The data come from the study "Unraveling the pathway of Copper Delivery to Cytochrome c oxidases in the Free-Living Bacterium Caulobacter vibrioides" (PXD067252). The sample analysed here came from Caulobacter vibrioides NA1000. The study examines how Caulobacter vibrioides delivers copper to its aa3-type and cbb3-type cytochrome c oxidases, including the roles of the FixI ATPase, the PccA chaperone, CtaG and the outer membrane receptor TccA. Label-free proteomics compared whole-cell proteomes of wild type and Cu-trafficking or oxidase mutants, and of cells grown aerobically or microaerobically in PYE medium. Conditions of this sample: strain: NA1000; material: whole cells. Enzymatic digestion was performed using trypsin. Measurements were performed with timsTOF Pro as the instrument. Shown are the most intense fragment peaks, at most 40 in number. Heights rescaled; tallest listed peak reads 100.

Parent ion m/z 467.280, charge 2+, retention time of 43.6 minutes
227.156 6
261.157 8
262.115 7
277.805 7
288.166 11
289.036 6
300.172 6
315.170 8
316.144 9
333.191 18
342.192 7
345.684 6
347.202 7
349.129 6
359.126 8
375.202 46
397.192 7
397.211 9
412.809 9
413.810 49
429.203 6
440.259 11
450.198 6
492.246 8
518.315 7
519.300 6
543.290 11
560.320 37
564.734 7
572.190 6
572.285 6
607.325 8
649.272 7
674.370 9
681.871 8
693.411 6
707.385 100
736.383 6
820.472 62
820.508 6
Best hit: LLFNIWK
Match confidence: secure
PTMs: none
Elemental formula: C48H72N10O9
Intensity explained: 51%
Backbone bonds with an ion: 4 of 6
Protein's organism: Caulobacter vibrioides
Neutral mass: 932.545 Da
Order taken from the database: N4-I5, W6-K7
Fragment ions: 333.19: y2, 560.32: y4, 707.39: y5, 820.47: y6, 543.29: y4-NH3, 345.68: y5-NH3 2+, 300.17: internal-IW, 375.20: internal-LFN